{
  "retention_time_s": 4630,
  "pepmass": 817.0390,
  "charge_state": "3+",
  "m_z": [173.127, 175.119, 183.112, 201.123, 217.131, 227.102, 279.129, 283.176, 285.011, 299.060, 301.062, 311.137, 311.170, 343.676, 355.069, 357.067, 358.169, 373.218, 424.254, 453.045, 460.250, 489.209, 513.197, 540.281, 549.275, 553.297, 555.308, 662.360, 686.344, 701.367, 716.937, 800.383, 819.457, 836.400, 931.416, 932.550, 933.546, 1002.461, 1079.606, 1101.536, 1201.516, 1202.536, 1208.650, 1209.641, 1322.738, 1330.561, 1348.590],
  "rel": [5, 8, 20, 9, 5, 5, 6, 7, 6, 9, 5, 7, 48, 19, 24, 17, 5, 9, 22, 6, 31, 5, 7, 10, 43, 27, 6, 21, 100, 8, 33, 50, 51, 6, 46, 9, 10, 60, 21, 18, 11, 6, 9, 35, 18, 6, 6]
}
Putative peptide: AASGAMSIFYSDFVAMNPESPTR 90%
Modifications: none | Theoretical neutral mass: 2448.1090 Da | Precursor mass error: -5.6 ppm | Intensity explained: 48% | Protein's organism: Saccharomyces cerevisiae | Order not shown by the fragments: A1-A5, S7-F9, Y10-D12, P18-E19, P21-T22
Marked peaks: 173.127 -> internal-SI-CO, 175.119 -> y(1), 183.112 -> internal-SI-H2O, 201.123 -> internal-SI, 227.102 -> internal-PE, 311.137 -> internal-FY, 343.676 -> y(6)++, 358.169 -> b(5), 373.218 -> y(3), 460.250 -> y(4), 489.209 -> b(6), 513.197 -> internal-FYSD, 686.344 -> y(6), 800.383 -> y(7), 836.400 -> b(9), 931.416 -> y(8), 1002.461 -> y(9), 1101.536 -> y(10), 1201.516 -> b(12), 1330.561 -> b(13)-H2O, 1348.590 -> b(13)

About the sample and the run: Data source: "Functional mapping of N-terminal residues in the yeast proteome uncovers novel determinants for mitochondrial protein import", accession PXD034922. This one is from Saccharomyces cerevisiae. Recorded for this sample: strain: BY4741; material: cells; genotype: ARD1-protein A tagged; treatment: bait Ard1p (NatA); extract: IgG affinity purification of translating ribosomes (sel-TRAP). The proteins were cleaved with trypsin. Instrument: Q Exactive; fragmentation: HCD.